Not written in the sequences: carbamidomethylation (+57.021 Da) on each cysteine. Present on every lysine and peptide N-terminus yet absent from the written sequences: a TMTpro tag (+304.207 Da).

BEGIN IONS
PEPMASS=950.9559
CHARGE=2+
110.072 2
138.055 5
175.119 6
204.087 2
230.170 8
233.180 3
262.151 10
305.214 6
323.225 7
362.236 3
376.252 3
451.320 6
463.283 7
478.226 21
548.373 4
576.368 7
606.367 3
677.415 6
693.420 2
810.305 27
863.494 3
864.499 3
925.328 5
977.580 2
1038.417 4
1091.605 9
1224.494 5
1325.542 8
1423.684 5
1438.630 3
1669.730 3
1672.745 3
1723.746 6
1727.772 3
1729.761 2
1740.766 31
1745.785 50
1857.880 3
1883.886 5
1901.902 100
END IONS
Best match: GTITWIDCGDSESR (0.99)
Modified residues: only the fixed ones
Chemical formula: C73[13C]7H126N20[15N]2O29S
Precursor mass error: +0.8 ppm
Intensity explained: 36%
Bonds covered: 10 of 13
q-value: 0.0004
From protein: Protein disulfide-isomerase A5 (PDIA5, A0A9F2PL14)
Organism: Python bivittatus
Annotated peaks: 810.305 [y7], 478.226 [y4], 262.151 [y2], 1091.605 [b7], 1325.542 [y11], 576.368 [b3], 463.283 [b2], 677.415 [b4], 305.214 [intact tag], 175.119 [y1], 1423.684 [b10], 1224.494 [y10], 925.328 [y8], 548.373 [a3], 1038.417 [y9], 864.499 [b5 isotope], 362.236 [b1], 1438.630 [y12], 863.494 [b5]

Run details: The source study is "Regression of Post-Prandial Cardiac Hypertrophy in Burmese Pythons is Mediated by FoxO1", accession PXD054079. Taxonomy: Python bivittatus. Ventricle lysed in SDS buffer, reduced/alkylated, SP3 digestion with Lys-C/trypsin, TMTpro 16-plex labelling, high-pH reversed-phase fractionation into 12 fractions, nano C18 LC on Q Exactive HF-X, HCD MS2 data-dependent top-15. Sample conditions: material: heart ventricle tissue; mixed: pooled feeding timepoints (TMT multiplex). The protein sample was treated with trypsin for digestion. The instrument was Q Exactive HF-X. The peak lists were processed by MaxQuant, which moves fragments of known charge to their 1+ m/z.